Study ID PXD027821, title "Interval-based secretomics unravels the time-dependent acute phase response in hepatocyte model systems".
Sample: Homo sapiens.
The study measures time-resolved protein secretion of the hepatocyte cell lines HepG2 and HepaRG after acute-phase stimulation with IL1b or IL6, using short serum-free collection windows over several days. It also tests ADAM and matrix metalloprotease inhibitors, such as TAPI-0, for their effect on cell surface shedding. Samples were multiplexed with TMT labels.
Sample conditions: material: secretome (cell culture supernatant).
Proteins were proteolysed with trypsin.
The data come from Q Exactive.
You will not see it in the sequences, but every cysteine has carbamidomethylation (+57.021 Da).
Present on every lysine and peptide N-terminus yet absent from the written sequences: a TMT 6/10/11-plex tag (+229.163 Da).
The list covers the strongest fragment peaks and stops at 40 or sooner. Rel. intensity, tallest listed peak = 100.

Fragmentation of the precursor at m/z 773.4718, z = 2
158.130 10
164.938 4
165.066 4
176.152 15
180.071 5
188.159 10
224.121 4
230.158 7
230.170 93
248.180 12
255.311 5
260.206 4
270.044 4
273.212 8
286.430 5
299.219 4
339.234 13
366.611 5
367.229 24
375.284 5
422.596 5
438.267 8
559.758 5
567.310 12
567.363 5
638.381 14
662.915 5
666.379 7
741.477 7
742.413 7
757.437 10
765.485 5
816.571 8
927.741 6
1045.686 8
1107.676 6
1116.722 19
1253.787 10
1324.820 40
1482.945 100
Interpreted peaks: 367.229 = b1, 438.267 = b2, 567.310 = b3, 666.379 = b4, 816.571 = y3-CH4SO, 339.234 = a1, 638.381 = a4, 741.477 = precursor-CH4SO^2+, 230.170 = tag ion
Suggested sequence: HAEVM(+15.99)KK (0.90)
Modified residues: oxidation on M5
Elemental formula: C60[13C]12H123N14[15N]3O17S
Precursor mass error: -1.7 ppm
Cleavages seen: 4 of 6
Protein: Ubiquitin-like-conjugating enzyme ATG3 (ATG3, Q9NT62)
Location: 266-272
Precursor neutral mass: 1544.929 Da